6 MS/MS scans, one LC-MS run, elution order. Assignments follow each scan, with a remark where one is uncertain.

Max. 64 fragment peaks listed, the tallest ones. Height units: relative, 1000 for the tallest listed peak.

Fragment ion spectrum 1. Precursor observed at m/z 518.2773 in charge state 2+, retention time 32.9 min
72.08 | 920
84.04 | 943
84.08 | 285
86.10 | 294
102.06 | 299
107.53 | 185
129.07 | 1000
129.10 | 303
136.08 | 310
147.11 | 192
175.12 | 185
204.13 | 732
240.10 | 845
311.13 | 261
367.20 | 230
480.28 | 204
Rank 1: EQAVQLYGK
How sure: fairly confident, 90%
Calculated mass: 1034.5397 Da
Error: +0.4 ppm
Neutral mass: 1034.540 Da
Fragment ions: 147.11 is y(1); 204.13 is y(2); 367.20 is y(3); 480.28 is y(4); 129.10 is y(1)-H2O; 240.10 is b(2)-H2O; 311.13 is b(3)-H2O; 102.06 is a(1); 72.08 is imm. V; 84.04 is imm. E-H2O; 84.08 is imm. K-NH3; 86.10 is imm. L/I; 136.08 is imm. Y

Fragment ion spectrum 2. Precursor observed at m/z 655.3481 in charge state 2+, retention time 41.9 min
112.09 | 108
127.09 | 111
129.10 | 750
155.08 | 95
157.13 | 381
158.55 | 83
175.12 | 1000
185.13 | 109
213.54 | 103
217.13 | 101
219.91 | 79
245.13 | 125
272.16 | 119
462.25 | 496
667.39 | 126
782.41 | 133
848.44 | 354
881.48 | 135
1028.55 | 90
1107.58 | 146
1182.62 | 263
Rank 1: no confident match
Neutral mass: 1308.682 Da

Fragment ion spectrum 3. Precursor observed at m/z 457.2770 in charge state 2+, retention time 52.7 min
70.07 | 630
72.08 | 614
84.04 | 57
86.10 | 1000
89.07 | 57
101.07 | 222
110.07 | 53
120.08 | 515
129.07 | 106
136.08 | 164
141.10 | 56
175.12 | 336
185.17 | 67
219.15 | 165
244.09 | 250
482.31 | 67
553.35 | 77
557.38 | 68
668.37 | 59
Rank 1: GADLVLVAR
How sure: tentative, 60%
Neutral mass: 912.539 Da
Fragment ions: 175.12 is y(1); 557.38 is y(5); 129.07 is b(2); 244.09 is b(3); 101.07 is a(2); 72.08 is imm. V; 86.10 is imm. L/I

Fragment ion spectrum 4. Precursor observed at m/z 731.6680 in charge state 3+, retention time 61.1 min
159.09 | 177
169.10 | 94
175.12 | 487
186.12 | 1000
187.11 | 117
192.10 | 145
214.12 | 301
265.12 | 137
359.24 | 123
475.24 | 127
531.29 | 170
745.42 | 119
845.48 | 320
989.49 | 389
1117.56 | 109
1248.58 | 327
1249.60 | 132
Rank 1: no reliable match
Neutral mass: 2191.982 Da

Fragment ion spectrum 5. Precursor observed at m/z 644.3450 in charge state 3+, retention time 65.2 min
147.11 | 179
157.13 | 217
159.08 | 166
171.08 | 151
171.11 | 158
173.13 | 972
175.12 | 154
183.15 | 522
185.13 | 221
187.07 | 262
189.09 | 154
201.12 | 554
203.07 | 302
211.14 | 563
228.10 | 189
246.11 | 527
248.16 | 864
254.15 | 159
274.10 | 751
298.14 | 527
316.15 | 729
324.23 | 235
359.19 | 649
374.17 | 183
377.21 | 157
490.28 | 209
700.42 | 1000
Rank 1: none found
Neutral mass: 1930.013 Da

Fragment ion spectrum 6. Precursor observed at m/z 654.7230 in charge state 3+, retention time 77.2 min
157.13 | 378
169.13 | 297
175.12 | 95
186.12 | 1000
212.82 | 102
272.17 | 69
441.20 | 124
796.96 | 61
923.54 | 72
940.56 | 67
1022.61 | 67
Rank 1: ALGKPVDEIVVSVLNRPR
How sure: tentative, 60%
Neutral mass: 1961.147 Da
Fragment ions: 175.12 is y(1); 272.17 is y(2); 940.56 is y(8); 796.96 is y(14)++; 923.54 is y(8)-NH3; 1022.61 is y(9)-NH3; 157.13 is a(2); 441.20 is int. PVDE

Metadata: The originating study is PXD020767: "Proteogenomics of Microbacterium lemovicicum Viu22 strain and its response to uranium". Sample organism: Microbacterium sp. LEw-1055. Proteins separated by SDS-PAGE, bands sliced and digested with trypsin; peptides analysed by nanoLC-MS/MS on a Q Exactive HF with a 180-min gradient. Sample conditions: strain: Viu22. The protein sample was treated with trypsin for digestion. Instrument | Q Exactive HF.